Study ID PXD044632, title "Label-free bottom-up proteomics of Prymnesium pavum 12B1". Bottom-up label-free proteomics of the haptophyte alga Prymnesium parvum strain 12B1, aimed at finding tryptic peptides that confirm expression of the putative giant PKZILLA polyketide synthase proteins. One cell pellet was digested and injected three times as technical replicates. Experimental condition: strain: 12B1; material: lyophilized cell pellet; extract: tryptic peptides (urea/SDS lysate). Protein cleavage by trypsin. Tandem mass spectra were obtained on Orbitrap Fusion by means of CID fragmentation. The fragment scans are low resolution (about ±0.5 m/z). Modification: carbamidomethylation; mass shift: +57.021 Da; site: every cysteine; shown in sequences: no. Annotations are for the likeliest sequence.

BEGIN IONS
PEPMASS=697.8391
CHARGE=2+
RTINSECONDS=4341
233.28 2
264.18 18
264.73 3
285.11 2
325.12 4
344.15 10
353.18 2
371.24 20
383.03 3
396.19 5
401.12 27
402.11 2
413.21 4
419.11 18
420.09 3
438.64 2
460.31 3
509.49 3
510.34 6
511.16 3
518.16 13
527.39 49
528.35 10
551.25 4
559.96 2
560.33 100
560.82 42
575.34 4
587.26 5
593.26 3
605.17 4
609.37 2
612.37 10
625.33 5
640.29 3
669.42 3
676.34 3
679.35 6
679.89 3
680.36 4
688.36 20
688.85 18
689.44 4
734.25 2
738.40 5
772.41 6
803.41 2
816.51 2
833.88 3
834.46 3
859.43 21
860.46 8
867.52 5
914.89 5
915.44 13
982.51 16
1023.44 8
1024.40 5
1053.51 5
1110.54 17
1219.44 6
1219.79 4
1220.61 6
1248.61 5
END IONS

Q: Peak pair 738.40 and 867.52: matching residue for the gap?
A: A residue mass of 129.04, that of glutamate (E), matches the observed gap of 129.12.

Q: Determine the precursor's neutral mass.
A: Neutral mass = 2 × (m/z − 1.00728) = 1393.664 Da.

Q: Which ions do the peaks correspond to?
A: 460.31 y4; 575.34 y5 +D; 738.40 y6 +Y; 867.52 y7 +E; 982.51 y8 +D; 1053.51 y9 +A; 527.39 y9(2+); 1110.54 y10 +G; 612.37 y11(2+) +L; 669.42 y12(2+) +N; 285.11 b3 +GNL; 413.21 b5 +GA; 1248.61 b12; 325.12 b4-NH3; 396.19 b5-NH3; 510.34 b6-H2O; 640.29 b7-NH3; 803.41 b8-NH3; 1220.61 a12; 688.85 p-H2O(2+)

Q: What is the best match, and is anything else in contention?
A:
1) GNLGADEYDTIVK, 0.99